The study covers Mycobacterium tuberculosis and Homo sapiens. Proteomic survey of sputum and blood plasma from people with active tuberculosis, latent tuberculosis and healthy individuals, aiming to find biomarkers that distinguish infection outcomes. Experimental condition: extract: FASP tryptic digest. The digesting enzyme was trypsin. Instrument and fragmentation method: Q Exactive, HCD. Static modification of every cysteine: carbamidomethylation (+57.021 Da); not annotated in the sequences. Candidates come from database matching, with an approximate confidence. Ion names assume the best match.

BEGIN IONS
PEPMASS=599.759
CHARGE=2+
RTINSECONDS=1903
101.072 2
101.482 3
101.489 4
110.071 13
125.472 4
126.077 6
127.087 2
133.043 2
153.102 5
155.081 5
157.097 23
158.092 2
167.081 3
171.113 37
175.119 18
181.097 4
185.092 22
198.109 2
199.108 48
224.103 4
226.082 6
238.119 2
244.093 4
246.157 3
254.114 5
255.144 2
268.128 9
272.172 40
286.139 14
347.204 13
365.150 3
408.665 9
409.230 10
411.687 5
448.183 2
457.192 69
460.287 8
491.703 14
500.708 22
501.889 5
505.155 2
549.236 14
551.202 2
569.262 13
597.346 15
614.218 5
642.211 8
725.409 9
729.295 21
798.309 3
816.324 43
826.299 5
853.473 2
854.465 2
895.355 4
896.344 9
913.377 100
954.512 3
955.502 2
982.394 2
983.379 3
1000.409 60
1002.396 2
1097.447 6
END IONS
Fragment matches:
y1: 175.119
y2: 272.172
y3: 409.230
y4: 569.262
y5: 729.295
y5++: 365.150
y6: 816.324
y6++: 408.665
y7: 913.377
y7++: 457.192
y8: 1000.409
y8++: 500.708
y9++: 549.236
b2: 199.108
b3: 286.139
y1-NH3: 158.092
y2-NH3: 255.144
y6-H2O: 798.309
y7-NH3: 896.344
y7-H2O++: 448.183
y8-H2O: 982.394
y8-NH3: 983.379
y8-H2O++: 491.703
b2-H2O: 181.097
b3-H2O: 268.128
a2: 171.113
PS-CO internal: 157.097
PS-H2O internal: 167.081
PS internal: 185.092
PSCC internal: 505.155
PSCCH internal: 642.211
immonium H: 110.071
immonium C(cam): 133.043
Top hit: TPSPSCCHPR, probability 0.99
Mods: only the fixed ones; Share of listed intensity explained: 81%; Protein: Immunoglobulin heavy constant alpha 1 (IGHA1, P01876); Position in protein: 117-126; Taxon: Homo sapiens; Order not fixed by the main ion series: none